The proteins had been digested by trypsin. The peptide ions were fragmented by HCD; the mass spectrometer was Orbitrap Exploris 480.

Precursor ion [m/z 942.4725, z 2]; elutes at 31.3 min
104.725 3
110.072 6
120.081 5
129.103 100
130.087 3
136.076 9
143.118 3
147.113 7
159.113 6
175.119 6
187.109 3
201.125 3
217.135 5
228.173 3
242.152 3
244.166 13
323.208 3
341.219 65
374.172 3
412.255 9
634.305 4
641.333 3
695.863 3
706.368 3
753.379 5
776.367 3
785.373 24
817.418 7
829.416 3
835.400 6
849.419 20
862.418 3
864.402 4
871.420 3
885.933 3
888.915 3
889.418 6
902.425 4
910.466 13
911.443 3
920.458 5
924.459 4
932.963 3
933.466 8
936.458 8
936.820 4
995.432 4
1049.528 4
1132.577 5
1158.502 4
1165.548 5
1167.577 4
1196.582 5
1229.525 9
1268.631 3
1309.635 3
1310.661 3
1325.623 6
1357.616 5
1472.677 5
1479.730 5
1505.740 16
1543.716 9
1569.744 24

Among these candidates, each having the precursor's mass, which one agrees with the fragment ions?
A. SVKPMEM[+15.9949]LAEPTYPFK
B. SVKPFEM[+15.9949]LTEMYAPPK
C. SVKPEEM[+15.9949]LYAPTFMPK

Answer: B
How many b and y ions match? 7 for A, 17 for B and 8 for C.

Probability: 0.99
Identified fragments: 147.113 y1+, 244.166 y2+, 341.219 y3+, 706.368 y6+, 936.458 y8+, 1196.582 y10+, 1325.623 y11+, 1569.744 y13+, 785.373 y13++, 849.419 y14++, 187.109 b2+, 412.255 b4+, 835.400 b7+, 1049.528 b9+, 1309.635 b11+, 1472.677 b12+, 1543.716 b13+, 129.103 y1-H2O+, 130.087 y1-NH3+, 323.208 y3-H2O+, 1132.577 y10-CH4SO+, 1505.740 y13-CH4SO+, 753.379 y13-CH4SO++, 776.367 y13-H2O++, 817.418 y14-CH4SO++, 1479.730 b13-CH4SO+, 159.113 a2+, 910.466 prec-CH4SO++, 933.466 prec-H2O++, 228.173 internal-VK, 374.172 internal-PFE, 120.081 immonium F, 136.076 immonium Y